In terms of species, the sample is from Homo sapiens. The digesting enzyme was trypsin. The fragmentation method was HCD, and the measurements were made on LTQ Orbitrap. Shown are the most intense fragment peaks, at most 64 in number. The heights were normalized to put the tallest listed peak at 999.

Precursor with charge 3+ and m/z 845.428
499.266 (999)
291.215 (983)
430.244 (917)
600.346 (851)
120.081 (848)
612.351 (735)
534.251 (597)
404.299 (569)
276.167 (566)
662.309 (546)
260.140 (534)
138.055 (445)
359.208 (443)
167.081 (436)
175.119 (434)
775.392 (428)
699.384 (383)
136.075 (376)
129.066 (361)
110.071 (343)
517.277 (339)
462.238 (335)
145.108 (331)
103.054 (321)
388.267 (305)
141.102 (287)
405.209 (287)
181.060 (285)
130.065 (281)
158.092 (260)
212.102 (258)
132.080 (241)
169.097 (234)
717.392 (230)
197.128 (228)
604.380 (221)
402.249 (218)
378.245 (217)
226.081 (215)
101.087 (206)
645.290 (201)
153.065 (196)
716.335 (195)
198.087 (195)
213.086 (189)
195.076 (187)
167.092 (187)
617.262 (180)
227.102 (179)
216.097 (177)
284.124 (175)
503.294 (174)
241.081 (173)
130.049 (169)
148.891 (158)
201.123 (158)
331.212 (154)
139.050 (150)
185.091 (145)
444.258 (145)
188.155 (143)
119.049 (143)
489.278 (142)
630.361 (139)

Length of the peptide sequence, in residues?
It contains 21 residues.

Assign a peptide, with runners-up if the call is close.
  (itraq4)-DVASLSSQLQDTQELLQEETR, 99%

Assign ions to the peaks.
tag ion = 145.108; y1-NH3 = 158.092; y1 = 175.119; b1 = 260.140; y2 = 276.167; a2 = 331.212; b2 = 359.208; a3 = 402.249; y3 = 405.209; b3 = 430.244; a4 = 489.278; b4-H2O = 499.266; b4 = 517.277; y4 = 534.251; b5-H2O = 612.351; b5 = 630.361; y5-NH3 = 645.290; y5 = 662.309; b6-H2O = 699.384; b6 = 717.392; y6 = 775.392

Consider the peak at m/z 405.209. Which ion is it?
Peak at m/z 405.209, assigned y3: the last 3 residues (ETR), charge 1+.

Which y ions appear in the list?
y1, y2, y3, y4, y5 and y6.